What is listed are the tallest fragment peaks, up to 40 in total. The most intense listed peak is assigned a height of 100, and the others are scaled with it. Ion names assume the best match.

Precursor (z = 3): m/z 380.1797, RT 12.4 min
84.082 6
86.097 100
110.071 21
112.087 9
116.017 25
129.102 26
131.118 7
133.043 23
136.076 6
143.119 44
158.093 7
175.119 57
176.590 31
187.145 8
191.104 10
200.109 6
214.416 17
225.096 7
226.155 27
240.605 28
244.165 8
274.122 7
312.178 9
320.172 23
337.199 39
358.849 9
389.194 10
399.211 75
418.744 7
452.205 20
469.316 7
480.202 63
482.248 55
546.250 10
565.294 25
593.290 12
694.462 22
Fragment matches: 175.12 = y1 | 312.18 = y2 | 399.21 = y3 | 200.11 = y3 2+ | 546.25 = y4 | 320.17 = b2 | 480.20 = b3 | 240.61 = b3 2+ | 593.29 = b4 | 158.09 = y1-NH3 | 191.10 = y3-H2O 2+ | 482.25 = y4-CH4SO | 452.21 = a3 | 565.29 = a4 | 358.85 = p-CH4SO 3+ | 274.12 = C[+57.0215]L internal | 86.10 = L/I immonium | 110.07 = H immonium | 112.09 = R-NH3 immonium | 133.04 = C(cam) immonium | 136.08 = Y immonium
Match: RYC[+57.0215]LM[+15.9949]SHR - confident, 99%
Mods: carbamidomethylation on C3 and oxidation on M5
Molecular formula: C46H75N17O13S2
Mass error: +0.1 ppm
Intensity explained: 66%
Cleavages seen: 6 of 7
Protein: Peptidoglycan-recognition protein (DPMN_056893, A0A9D4CSJ6)
Location: 157-164
Observed mass: 1137.517 Da
Stretches of unproven order: R1-Y2

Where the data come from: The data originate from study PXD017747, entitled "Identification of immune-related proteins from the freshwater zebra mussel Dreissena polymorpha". Sample source (organism): Dreissena polymorpha. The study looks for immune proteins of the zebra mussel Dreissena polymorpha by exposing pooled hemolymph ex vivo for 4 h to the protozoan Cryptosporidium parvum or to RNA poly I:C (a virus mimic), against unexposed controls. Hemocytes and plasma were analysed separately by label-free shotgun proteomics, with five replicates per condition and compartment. The sample was digested using trypsin. Instrument: Q Exactive HF.